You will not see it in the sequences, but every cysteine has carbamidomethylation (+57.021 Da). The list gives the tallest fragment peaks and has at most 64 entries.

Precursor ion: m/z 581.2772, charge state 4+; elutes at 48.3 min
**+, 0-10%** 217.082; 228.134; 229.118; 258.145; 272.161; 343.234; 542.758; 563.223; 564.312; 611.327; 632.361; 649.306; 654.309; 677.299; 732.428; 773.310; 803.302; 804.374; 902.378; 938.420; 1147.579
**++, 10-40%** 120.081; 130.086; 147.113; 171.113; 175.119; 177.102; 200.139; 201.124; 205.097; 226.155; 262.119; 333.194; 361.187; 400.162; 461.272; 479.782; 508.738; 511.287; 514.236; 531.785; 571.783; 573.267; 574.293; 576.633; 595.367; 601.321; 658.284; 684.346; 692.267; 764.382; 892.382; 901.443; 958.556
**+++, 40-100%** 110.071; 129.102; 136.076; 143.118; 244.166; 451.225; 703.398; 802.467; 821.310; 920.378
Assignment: GLTDVQTHYCPGCTHGIIHR 0.90
Theoretical neutral mass: 2321.0794 Da
Intensity explained: 25%
Bond coverage: 8 of 19
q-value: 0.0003
Measured neutral mass: 2321.080 Da
Residues the ladder does not order: G1-L2, D4-T7, H8-Y9, P11-T14, G16-H19
Labelled peaks:
175.119,y1
595.367,y5
732.428,y6
1147.579,y10
574.293,y10^2+
654.309,y11^2+
804.374,y13^2+
171.113,b2
272.161,b3
143.118,a2
244.166,a3
110.071,imm(H)
136.076,imm(Y)
Likely also present: GFGVVAEEVKK [z=2] - y1 147.113, b2 205.097, b3 262.119, b4 361.187, y5 632.361, y6 703.398, y7 802.467, y9 958.556

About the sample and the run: Protease used: trypsin. Fragmentation by HCD; spectra measured on Orbitrap Exploris 480.